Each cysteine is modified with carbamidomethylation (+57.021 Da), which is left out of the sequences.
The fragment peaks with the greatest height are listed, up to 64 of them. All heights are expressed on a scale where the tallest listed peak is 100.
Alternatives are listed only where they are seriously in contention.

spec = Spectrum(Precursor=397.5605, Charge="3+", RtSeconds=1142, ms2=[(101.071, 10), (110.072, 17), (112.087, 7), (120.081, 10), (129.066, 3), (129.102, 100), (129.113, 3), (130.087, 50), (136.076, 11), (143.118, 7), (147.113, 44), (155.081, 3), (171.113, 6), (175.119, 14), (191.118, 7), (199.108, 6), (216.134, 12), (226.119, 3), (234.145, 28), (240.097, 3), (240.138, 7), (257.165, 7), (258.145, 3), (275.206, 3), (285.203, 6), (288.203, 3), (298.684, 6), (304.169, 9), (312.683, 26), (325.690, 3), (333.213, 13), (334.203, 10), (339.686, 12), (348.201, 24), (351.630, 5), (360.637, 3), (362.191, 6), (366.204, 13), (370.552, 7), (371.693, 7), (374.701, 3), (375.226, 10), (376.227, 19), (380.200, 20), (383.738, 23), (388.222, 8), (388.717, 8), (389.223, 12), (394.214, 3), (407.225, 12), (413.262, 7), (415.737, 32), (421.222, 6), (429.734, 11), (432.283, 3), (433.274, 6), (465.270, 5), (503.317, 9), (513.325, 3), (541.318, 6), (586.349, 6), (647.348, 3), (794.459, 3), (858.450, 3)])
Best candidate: RKQQM(+15.99)AVVSK (confident, 99%)
Elemental formula: C49H91N17O15S | Error: -0.4 ppm | Matched intensity: 49% | Backbone bonds with an ion: 8 of 9 | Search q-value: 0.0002 | Protein match: Aminomethyltransferase, mitochondrial (AMT, P48728) | Taxon: Homo sapiens | Measured neutral mass: 1189.660 Da
Annotation: imm Q = 101.071, imm R-NH3 = 112.087, y1-H2O = 129.102, a1 = 129.113, y1-NH3 = 130.087, y1 = 147.113, y2-H2O = 216.134, y2 = 234.145, b2 = 285.203, y3 = 333.213, p-CH4SO 3+ = 376.227, b6 2+ = 380.200, b3 = 413.262, b7-NH3 2+ = 421.222, b7 2+ = 429.734, y4 = 432.283, y5 = 503.317, a4 = 513.325, b4 = 541.318, b7-CH4SO = 794.459

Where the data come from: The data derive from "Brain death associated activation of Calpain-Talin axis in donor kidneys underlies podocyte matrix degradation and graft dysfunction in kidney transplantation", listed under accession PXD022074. Biological source: Homo sapiens. Sample details: run type: fraction series; material: kidney cortex biopsy, pooled; fraction: gel slice 15. The sample was digested using trypsin. Instrument = Q Exactive HF.